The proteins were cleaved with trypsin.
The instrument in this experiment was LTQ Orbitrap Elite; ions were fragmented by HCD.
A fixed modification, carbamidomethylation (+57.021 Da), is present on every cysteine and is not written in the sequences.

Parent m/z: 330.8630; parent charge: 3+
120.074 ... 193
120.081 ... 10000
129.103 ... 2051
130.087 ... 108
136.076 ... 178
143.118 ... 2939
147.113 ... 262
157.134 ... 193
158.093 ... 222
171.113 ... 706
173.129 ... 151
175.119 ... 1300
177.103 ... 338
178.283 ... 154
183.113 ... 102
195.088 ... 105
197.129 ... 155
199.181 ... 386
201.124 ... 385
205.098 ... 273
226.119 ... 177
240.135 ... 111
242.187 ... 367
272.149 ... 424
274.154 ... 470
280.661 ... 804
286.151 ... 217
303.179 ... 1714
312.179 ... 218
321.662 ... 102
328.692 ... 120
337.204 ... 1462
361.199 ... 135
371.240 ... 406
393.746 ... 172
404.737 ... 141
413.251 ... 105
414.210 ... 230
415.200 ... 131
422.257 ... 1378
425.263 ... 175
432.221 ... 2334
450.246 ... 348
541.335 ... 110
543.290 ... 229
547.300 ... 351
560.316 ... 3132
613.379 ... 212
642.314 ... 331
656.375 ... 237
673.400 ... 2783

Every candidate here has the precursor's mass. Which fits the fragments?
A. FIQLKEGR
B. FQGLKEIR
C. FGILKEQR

C fits best.

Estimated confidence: confident, 99%
Assignments:
120.08	F immonium
560.32	y4
143.12	int(GI-CO)
673.40	y5
432.22	y3
303.18	y2
337.20	y5^2
422.26	y7^2
175.12	y1
280.66	y4^2
171.11	int(GI)
272.15	y4-NH3^2
242.19	int(LK)
177.10	a2
205.10	b2
656.38	y5-NH3
414.21	y3-H2O
543.29	y4-NH3
158.09	y1-NH3
286.15	y2-NH3
393.75	y6^2
328.69	y5-NH3^2
413.25	b4-H2O